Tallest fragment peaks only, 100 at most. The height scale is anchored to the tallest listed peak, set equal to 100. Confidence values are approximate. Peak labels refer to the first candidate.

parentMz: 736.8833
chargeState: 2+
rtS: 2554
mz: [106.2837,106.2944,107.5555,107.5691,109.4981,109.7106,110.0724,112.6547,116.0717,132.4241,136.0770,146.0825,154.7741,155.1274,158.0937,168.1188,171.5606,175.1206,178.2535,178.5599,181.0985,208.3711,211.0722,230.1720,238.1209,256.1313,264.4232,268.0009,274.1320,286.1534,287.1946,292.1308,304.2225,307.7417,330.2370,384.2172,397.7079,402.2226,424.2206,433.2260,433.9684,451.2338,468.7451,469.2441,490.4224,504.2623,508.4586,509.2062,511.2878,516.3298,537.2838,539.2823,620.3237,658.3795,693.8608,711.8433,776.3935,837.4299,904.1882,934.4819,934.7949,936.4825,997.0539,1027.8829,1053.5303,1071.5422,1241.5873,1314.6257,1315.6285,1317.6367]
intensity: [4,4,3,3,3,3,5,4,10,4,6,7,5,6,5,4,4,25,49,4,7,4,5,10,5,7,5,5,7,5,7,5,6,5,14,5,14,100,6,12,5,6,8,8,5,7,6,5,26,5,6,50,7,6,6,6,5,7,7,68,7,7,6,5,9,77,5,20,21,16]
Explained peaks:
| m/z | ion |
|---|---|
| 175.12 | y1 |
| 537.28 | y4 |
| 837.43 | y8 |
| 934.48 | y9 |
| 1071.54 | y10 |
| 287.19 | b1 |
| 402.22 | b2 |
| 539.28 | b3 |
| 397.71 | b6++ |
| 433.23 | b7++ |
| 936.48 | b8 |
| 468.75 | b8++ |
| 504.26 | b9++ |
| 158.09 | y1-NH3 |
| 286.15 | y2-NH3 |
| 1053.53 | y10-H2O |
| 776.39 | b6-H2O |
| 424.22 | b7-H2O++ |
| 511.29 | a3 |
| 238.12 | PGT-H2O internal |
| 256.13 | PGT internal |
| 292.13 | YQ internal |
| 469.24 | PGTAAA internal |
| 110.07 | H immonium |
| 136.08 | Y immonium |
| 230.17 | cleaved tag |
Best match: [TMT6plex]-GDHPGTAAAYQR
Match probability: 99%
Formula: C60[13C]4H98N19[15N]O20
Calculated monoisotopic mass: 1471.7371 Da
Organism: Desulfitobacterium hafniense
Stretches of unproven order: G5-T6, Y10-Q11

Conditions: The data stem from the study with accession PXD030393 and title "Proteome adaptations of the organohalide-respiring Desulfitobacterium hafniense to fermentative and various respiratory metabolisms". Organism of origin: Desulfitobacterium hafniense DCB-2. Sample conditions: strain: DCB-2; material: cells; extract: OFF-Gel peptide fraction; fraction: 09. Proteolytic enzyme: trypsin. Mass spectrometer Orbitrap Fusion Lumos, fragmentation HCD.